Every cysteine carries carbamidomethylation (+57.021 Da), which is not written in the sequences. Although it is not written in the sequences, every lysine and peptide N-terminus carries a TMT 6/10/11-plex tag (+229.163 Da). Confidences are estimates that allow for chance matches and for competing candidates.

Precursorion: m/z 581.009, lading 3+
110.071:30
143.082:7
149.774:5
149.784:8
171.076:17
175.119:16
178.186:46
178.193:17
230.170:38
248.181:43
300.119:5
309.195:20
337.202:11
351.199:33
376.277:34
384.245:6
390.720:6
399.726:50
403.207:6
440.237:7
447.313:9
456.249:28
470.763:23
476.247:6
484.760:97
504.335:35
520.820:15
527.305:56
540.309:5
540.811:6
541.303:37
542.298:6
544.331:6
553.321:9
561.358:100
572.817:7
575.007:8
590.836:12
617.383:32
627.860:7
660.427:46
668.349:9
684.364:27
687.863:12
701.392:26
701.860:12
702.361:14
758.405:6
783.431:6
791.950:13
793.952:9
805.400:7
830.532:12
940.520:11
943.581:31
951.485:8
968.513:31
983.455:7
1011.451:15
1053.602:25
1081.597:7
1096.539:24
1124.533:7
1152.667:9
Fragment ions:
y1 376.277
y2 504.335
y3 561.358
y4 660.427
y6 830.532
y7 943.581
y8^2+ 520.820
b5 701.392
b5^2+ 351.199
b6^2+ 399.726
b7^2+ 456.249
b8 968.513
b8^2+ 484.760
b9 1081.597
b9^2+ 541.303
b10^2+ 590.836
y3-17 544.331
b3-17 540.309
b5-17 684.364
b6-18^2+ 390.720
b8-17 951.485
b8-17^2+ 476.247
a8 940.520
a9 1053.602
precursor-18^3+ 575.007
internal P[+15.9949]G-28 143.082
internal P[+15.9949]G 171.076
whole tag 230.170
Putative peptide: RGNSGPP[+15.9949]GIVGQK, probability 0.90
Mods: oxidation on P7
Elemental formula: C69[13C]8H131N21[15N]2O22
Calculated monoisotopic mass: 1740.0048 Da
Matched intensity: 59%
Bonds covered: 8 of 12
Source protein: Collagen alpha-3(VI) chain (COL6A3, P12111)
Position in protein: 2343-2355
Organism: Homo sapiens
Observed mass: 1740.005 Da
Stretches of unproven order: R1-G5

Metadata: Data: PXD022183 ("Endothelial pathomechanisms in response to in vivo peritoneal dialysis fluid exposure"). Sample organism: Homo sapiens. Enzymatic digestion was performed using trypsin. Mass spectrometer Q Exactive, fragmentation HCD.